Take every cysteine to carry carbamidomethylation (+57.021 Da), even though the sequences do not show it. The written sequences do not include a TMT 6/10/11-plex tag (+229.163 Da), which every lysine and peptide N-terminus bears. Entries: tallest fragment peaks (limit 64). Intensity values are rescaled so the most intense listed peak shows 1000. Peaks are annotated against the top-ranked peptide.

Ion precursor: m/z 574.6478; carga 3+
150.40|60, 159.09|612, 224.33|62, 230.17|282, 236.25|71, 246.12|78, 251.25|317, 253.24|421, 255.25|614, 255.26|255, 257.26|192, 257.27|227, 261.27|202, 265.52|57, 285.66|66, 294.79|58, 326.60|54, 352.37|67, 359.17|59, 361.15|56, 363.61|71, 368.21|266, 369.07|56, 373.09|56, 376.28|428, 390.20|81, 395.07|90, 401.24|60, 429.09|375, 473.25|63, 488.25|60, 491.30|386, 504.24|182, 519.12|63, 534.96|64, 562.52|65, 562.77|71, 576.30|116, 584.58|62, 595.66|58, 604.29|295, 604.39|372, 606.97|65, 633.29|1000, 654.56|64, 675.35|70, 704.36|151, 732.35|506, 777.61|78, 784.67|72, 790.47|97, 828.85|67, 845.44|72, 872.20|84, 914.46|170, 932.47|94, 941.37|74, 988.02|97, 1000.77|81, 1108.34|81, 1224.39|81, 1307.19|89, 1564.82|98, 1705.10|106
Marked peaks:
376.28  y1 +K
491.30  y2 +D
604.39  y3 +L
790.47  y4 +W
390.20  b1 +C
504.24  b2 +N
633.29  b3 +E
732.35  b4 +V
845.44  b5 +I
932.47  b6 +S
914.46  b6-H2O
704.36  a4
159.09  immonium W
230.17  cleaved tag
Peptide candidates:
- CNEVISWLDK [confident]
Formula: C71[13C]8H126N16[15N]2O22S | Cleavages seen: 9 of 9 | Observed mass: 1720.922 Da

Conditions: This one is from Cyprinodon variegatus. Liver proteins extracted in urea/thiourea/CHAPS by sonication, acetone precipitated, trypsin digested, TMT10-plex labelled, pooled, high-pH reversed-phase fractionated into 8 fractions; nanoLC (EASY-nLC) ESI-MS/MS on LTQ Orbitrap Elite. Proteolysis: trypsin. Instrument: LTQ Orbitrap Elite.